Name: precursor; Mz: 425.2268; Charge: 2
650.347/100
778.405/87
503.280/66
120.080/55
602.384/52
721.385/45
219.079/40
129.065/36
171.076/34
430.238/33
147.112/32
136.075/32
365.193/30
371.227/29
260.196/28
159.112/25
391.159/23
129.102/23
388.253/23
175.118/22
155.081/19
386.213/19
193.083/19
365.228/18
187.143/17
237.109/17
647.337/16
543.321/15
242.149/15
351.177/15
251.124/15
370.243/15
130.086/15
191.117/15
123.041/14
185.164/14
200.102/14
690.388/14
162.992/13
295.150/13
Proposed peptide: AGAFDQLK
Reliability: high
Mods: none
Molecular formula: C38H60N10O12
Calculated mass: 848.4392 Da
Matched intensity: 54%
Backbone bonds with an ion: 7 of 7
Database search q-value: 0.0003
Observed mass: 848.439 Da
Order not shown by the fragments: none
Peak assignments:
650.347/100 "y(5)"
778.405/87 "y(7)"
503.280/66 "y(4)"
120.080/55 "Imm-F"
602.384/52 "unknown"
721.385/45 "y(6)"
219.079/40 "unknown"
129.065/36 "b(2)"
171.076/34 "unknown"
430.238/33 "unknown"
147.112/32 "y(1)"
136.075/32 "unknown"
365.193/30 "unknown"
371.227/29 "y(3)-NH3"
260.196/28 "y(2)"
159.112/25 "unknown"
391.159/23 "int(FDQ)"
129.102/23 "y(1)-H2O"
388.253/23 "y(3)"
175.118/22 "unknown"
155.081/19 "unknown"
386.213/19 "unknown"
193.083/19 "unknown"
365.228/18 "unknown"
187.143/17 "unknown"
237.109/17 "unknown"
647.337/16 "unknown"
543.321/15 "unknown"
242.149/15 "int(QL)"
351.177/15 "unknown"
251.124/15 "unknown"
370.243/15 "y(3)-H2O"
130.086/15 "y(1)-NH3"
191.117/15 "unknown"
123.041/14 "unknown"
185.164/14 "unknown"
200.102/14 "b(3)"
690.388/14 "unknown"
162.992/13 "unknown"
295.150/13 "unknown"

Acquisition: Organism(s): Arabidopsis thaliana. Sample conditions: strain: Col-0; extract: anti-YFP co-immunoprecipitate. Digestion enzyme: trypsin. The mass spectrometer used for acquisition was Q Exactive. Peaks come from MaxQuant's processed lists, in which most multiply charged fragments are given as 1+.